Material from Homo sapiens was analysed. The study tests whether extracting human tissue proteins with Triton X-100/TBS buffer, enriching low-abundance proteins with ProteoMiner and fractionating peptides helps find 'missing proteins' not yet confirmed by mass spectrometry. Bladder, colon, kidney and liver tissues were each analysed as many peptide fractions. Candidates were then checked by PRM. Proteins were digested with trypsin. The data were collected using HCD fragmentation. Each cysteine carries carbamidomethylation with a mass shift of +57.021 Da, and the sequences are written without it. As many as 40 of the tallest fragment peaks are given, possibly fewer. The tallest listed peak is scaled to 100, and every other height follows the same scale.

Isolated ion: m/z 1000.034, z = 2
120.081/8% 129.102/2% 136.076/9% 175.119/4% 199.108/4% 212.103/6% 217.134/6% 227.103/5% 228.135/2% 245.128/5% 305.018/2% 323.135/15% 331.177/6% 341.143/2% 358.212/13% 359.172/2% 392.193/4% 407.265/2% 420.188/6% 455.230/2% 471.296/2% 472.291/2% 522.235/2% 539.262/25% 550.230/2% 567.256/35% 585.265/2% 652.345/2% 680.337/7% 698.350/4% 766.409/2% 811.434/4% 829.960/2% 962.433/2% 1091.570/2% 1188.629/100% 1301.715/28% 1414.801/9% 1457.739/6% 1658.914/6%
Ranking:
1. EPNPFLLPTMEVETLIR (0.90)
PTMs: none
Molecular formula: C91H147N21O27S
Cleavages seen: 7 of 16
Observed mass: 1998.053 Da
Explained peaks: {"F immonium": 120.081, "y1+": 175.119, "a2+": 199.108, "internal-PN": 212.103, "internal-PF-CO": 217.134, "b2+": 227.103, "internal-PF": 245.128, "b3-H2O+": 323.135, "b3+": 341.143, "internal-PFL": 358.212, "internal-NPF": 359.172, "b4-H2O+": 420.188, "internal-PFLL": 471.296, "b5-H2O+": 567.256, "b5+": 585.265, "b6-H2O+": 680.337, "b6+": 698.350, "b7+": 811.434, "y14++": 829.960, "y9+": 1091.570, "y10+": 1188.629, "y11+": 1301.715, "y12+": 1414.801, "y14+": 1658.914}